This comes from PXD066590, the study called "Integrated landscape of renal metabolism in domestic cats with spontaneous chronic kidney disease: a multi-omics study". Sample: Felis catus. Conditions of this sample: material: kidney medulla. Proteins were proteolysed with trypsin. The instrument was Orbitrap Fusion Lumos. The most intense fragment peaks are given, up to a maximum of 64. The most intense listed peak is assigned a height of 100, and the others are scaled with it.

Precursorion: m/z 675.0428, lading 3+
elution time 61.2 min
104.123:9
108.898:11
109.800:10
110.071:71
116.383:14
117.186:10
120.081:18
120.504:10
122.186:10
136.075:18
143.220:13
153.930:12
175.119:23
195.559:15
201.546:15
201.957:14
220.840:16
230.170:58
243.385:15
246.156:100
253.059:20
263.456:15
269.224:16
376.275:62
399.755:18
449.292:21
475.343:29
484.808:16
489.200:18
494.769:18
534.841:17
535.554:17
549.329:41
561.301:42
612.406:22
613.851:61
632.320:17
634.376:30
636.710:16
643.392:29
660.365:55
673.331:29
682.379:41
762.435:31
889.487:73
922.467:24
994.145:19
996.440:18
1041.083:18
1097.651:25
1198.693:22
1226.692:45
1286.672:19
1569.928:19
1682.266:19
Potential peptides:
- (+229.16)-RLDALVAEEHVTVDAR | 0.99
PTMs: a TMT 6/10/11-plex tag on the N-terminus; Elemental formula: C84[13C]4H148N25[15N]O28; Calculated mass: 2022.1061 Da; Backbone bonds with an ion: 9 of 15; Organism: Felis catus
Marked peaks:
- 110.071: Imm-H
- 175.119: y1
- 230.170: cleaved tag
- 246.156: y2
- 399.755: b5^2
- 449.292: b6^2
- 484.808: b7^2
- 549.329: b8^2
- 561.301: y5
- 613.851: b9^2
- 660.365: y6
- 682.379: b10^2
- 889.487: b14^2
- 1097.651: b8
- 1198.693: a9
- 1226.692: b9